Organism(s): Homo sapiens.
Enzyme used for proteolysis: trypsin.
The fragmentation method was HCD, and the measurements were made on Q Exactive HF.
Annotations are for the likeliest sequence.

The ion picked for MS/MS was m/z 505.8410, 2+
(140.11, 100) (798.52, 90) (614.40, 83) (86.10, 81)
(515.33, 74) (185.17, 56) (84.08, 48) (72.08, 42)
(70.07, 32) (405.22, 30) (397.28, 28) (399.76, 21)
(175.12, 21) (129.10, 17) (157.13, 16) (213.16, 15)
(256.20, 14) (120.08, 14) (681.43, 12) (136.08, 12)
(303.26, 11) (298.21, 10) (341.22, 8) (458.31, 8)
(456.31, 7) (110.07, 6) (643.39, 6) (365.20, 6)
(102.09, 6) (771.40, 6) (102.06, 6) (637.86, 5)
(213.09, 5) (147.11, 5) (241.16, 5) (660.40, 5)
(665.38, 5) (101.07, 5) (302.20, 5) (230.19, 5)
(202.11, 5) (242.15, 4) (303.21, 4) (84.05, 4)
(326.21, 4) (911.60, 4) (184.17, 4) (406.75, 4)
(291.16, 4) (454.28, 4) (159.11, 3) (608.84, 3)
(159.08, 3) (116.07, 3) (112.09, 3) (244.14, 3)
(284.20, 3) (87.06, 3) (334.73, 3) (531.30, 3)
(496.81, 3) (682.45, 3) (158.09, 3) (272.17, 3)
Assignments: [(175.12, "y1 +R"), (458.31, "y3 +K(+56.03)V"), (515.33, "y4 +G"), (614.40, "y5 +V"), (798.52, "y6 +K(+56.03)"), (399.76, "y6(2+)"), (911.60, "y7 +I"), (456.31, "y7(2+)"), (213.16, "b2 +VI"), (397.28, "b3 +K(+56.03)"), (158.09, "y1-NH3"), (185.17, "a2"), (242.15, "internal GK(+56.03)"), (256.20, "internal K(+56.03)V-CO"), (284.20, "internal K(+56.03)V"), (298.21, "internal IK(+56.03)"), (341.22, "internal K(+56.03)VG"), (72.08, "Imm-V"), (86.10, "Imm-L/I"), (112.09, "Imm-R-NH3")]
Best hit: VIK(+56.03)VGK(+56.03)VR (prob. 0.90)
Formula: C47H87N13O11; Theoretical neutral mass: 1009.6648 Da; Mass error: +2.6 ppm; Source protein: Isocitrate dehydrogenase [NAD] subunit beta, mitochondrial (IDH3B, O43837); Protein positions: 352-359; Protein's organism: Homo sapiens; Observed mass: 1009.667 Da; Stretches of unproven order: K6-V7